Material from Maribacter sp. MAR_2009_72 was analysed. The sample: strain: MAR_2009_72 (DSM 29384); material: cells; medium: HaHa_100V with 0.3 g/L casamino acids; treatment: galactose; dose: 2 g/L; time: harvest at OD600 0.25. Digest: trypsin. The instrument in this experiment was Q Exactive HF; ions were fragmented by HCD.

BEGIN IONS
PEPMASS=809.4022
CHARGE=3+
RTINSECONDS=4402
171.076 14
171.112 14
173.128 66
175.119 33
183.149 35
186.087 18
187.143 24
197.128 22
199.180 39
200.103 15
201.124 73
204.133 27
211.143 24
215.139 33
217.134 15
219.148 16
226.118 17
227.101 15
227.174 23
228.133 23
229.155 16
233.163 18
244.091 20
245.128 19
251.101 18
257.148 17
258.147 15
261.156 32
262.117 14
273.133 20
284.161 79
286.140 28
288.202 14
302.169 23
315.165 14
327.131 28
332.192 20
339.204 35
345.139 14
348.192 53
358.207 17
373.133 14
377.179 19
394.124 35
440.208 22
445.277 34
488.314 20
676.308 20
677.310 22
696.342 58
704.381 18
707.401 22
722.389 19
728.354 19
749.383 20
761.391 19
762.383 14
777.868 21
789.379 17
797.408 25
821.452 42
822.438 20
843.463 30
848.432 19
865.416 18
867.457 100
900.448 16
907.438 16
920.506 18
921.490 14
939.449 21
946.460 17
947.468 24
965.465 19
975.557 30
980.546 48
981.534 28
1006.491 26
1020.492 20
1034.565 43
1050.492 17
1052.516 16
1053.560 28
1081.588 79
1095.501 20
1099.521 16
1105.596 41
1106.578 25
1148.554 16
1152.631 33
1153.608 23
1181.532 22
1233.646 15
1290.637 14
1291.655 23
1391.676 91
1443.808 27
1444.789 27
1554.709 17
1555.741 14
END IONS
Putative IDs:
  STLINETLYPIMNAHYFN[Deamidated]GVK (confidence 30%)
Measured neutral mass: 2425.185 Da
Marked peaks:
171.076 b2-H2O
229.155 y2-NH3
284.161 b3-H2O
302.169 b3
696.342 y12 2+
728.354 y6
777.868 y13 2+
865.416 y7
1006.491 y17 2+
1050.492 y9
1181.532 y10
1391.676 y12
1554.709 y13